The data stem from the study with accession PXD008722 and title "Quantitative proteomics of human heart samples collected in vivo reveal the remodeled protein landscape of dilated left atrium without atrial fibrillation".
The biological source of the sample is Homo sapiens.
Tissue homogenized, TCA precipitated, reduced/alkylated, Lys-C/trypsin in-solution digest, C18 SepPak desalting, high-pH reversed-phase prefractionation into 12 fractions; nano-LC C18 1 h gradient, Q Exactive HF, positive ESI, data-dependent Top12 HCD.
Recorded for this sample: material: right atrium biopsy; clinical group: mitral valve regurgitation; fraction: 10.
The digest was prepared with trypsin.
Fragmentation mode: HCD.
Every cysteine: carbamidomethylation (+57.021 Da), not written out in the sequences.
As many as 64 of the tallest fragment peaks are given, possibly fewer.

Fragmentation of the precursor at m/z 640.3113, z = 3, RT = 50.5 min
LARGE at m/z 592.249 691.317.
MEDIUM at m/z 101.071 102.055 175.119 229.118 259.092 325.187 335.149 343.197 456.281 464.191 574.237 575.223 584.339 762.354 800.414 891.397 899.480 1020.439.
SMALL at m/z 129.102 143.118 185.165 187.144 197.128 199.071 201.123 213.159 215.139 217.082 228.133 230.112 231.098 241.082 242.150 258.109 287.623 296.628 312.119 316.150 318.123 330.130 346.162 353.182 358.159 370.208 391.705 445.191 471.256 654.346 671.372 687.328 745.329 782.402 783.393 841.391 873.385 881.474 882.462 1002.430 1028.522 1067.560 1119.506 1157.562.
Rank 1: LTQLQSEVEEAVQECR - 0.99
Modified residues: only the fixed ones; Elemental formula: C78H131N23O31S; Monoisotopic mass: 1917.9102 Da; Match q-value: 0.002; From protein: Myosin-6 (MYH6, P13533); Location: 1736-1751; Protein's organism: Homo sapiens; Termini: one end was not made by the enzyme
Fragment ions: 175.119 = y1, 335.149 = y2, 464.191 = y3, 592.249 = y4, 296.628 = y4++, 691.317 = y5, 346.162 = y5++, 762.354 = y6, 891.397 = y7, 1020.439 = y8, 1119.506 = y9, 215.139 = b2, 343.197 = b3, 456.281 = b4, 584.339 = b5, 671.372 = b6, 800.414 = b7, 899.480 = b8, 1028.522 = b9, 1157.562 = b10, 318.123 = y2-NH3, 574.237 = y4-H2O, 575.223 = y4-NH3, 287.623 = y4-H2O++, 745.329 = y6-NH3, 873.385 = y7-H2O, 1002.430 = y8-H2O, 197.128 = b2-H2O, 325.187 = b3-H2O, 654.346 = b6-NH3, 782.402 = b7-H2O, 783.393 = b7-NH3, 881.474 = b8-H2O, 882.462 = b8-NH3, 187.144 = a2, 199.071 = int(SE-H2O), 201.123 = int(EV-CO), 217.082 = int(SE), 228.133 = int(VQ), 229.118 = int(EV), 230.112 = int(TQ), 231.098 = int(EE-CO), 241.082 = int(EE-H2O), 242.150 = int(QL), 258.109 = int(QE), 259.092 = int(EE), 312.119 = int(EEA-H2O), 316.150 = int(SEV), 330.130 = int(EEA), 358.159 = int(EVE), 370.208 = int(QLQ), 445.191 = int(SEVE), 471.256 = int(TQLQ), 101.071 = Imm-Q, 102.055 = Imm-E